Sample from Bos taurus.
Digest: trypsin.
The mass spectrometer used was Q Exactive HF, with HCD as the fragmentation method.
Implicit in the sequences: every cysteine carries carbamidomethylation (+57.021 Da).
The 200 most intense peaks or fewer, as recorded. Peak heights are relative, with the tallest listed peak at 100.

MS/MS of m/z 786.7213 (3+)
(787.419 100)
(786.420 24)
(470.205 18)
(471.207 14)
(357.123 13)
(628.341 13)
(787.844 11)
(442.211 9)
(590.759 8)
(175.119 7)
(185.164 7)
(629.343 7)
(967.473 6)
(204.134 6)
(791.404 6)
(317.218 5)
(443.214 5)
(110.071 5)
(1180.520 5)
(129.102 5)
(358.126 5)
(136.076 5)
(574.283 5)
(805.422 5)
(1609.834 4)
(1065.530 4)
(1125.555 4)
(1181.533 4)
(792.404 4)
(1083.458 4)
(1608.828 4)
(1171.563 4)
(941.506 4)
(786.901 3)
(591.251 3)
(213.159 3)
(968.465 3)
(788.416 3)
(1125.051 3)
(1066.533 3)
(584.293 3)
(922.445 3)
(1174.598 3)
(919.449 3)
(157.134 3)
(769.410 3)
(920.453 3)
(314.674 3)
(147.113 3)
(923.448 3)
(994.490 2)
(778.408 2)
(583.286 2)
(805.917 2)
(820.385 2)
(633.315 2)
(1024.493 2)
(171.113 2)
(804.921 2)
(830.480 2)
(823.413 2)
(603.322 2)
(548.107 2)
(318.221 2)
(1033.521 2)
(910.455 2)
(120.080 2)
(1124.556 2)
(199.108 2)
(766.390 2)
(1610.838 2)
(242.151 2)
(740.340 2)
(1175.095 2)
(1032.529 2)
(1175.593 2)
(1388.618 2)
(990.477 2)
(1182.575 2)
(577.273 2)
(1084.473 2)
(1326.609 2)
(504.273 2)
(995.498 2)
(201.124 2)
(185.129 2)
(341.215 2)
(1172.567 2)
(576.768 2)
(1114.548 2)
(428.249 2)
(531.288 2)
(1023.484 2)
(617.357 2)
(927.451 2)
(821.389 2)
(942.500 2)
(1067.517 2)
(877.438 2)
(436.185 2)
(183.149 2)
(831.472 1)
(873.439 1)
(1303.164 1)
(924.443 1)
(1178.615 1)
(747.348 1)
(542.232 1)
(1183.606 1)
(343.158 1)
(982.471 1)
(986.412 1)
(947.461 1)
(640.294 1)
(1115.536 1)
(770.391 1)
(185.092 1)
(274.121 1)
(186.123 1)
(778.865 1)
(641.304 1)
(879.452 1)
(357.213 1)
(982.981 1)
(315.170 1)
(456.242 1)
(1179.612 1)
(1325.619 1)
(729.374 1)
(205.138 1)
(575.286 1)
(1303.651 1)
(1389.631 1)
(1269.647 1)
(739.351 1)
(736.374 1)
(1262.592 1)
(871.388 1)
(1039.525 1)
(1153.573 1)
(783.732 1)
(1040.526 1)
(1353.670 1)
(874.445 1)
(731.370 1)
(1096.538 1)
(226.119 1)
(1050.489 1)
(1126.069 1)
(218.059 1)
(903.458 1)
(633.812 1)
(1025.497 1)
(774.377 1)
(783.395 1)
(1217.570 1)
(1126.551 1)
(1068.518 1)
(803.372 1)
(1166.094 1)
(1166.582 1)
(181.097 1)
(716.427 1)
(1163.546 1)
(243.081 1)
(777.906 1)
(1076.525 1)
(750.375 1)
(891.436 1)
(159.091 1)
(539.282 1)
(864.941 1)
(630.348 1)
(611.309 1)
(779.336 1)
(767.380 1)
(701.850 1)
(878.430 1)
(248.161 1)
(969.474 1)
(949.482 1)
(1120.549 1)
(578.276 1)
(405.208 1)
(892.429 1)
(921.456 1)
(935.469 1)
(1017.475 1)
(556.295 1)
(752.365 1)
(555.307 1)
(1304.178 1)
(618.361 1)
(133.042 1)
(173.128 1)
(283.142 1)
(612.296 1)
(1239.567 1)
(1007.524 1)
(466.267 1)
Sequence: KVEQCKDEYLADLYHFATK
Estimated probability: 90%
Modified residues: only the fixed ones | Formula: C106H160N26O33S | Calculated monoisotopic mass: 2357.1362 Da | Mass error: +2.5 ppm | Bond coverage: 12 of 18 | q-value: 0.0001 | Protein: SH3 domain binding protein 1 (SH3BP1, E1BH11) | Organism: Bos taurus | Residues the ladder does not order: V2-E3, Q4-E8, F16-A17
Fragment ions: imm. H (110.07); imm. F (120.08); y1-H2O (129.10); imm. C(cam) (133.04); imm. Y (136.08); y1 (147.11); y2 (248.16); b3 (357.21); y4 (466.27); b9 2+ (590.76); y5 (603.32); b12 2+ (740.34); y6 (766.39); b7-NH3 (871.39); b14 2+ (878.43); y7 (879.45); y8 (994.49); y8 13C (995.50); b8 (1017.48); y9 (1065.53); y9 13C (1066.53); y18 2+ (1115.54); y10 (1178.62); y10 13C (1179.61); b9 (1180.52); b9 13C (1181.53)
Probable second peptide in the scan: VIQPTSGIVGNLSMHPELSNTHNVIVTER, 4+, precursor 786.42. Ions: y1 (175.12); b2 (213.16); b3 (341.22); y3 (405.21); y4 (504.27); y5 (617.36); y6 (716.43); y11 (1269.65); y14 (1608.83)